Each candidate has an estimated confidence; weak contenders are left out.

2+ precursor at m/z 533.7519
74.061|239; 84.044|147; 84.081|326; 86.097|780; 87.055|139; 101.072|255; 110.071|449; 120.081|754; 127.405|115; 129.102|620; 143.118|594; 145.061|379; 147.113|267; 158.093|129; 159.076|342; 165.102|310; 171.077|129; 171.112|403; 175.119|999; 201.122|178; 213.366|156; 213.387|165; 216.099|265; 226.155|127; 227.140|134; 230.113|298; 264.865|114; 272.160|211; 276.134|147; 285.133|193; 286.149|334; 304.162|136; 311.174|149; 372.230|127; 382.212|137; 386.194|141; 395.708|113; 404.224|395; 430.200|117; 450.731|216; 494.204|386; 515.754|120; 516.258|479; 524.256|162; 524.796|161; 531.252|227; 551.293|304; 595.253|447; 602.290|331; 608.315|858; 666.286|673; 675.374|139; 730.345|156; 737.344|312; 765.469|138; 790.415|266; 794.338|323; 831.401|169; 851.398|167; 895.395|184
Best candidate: SGANEGFAASR 0.99
Mods: none
Error: +5.0 ppm
Intensity explained: 29%
Cleavages seen: 6 of 10
Protein match: TonB-dependent receptor (V1I91_14010, A0ABU7IW86)
Termini: one end was not made by the enzyme
Order not fixed by the main ion series: S1-G2, N4-E5, A8-S10
Matched peaks: y1 at 175.119, y6 at 608.315, immonium F at 120.081, y4 at 404.224, b2 at 145.061, y5 at 551.293, int AAS at 230.113, b3 at 216.099, y8 at 851.398, int GFA at 276.134, immonium E-H2O at 84.044, immonium N at 87.055, y1-NH3 at 158.093

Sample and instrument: The sample under study is from Maribacter sp. MAR_2009_72. Sample details: strain: MAR_2009_72 (DSM 29384); material: cells; medium: HaHa_100V with 0.3 g/L casamino acids; treatment: galactose; dose: 2 g/L; time: harvest at OD600 0.25. Proteins were digested with trypsin. MS/MS on Q Exactive HF, fragmentation by HCD.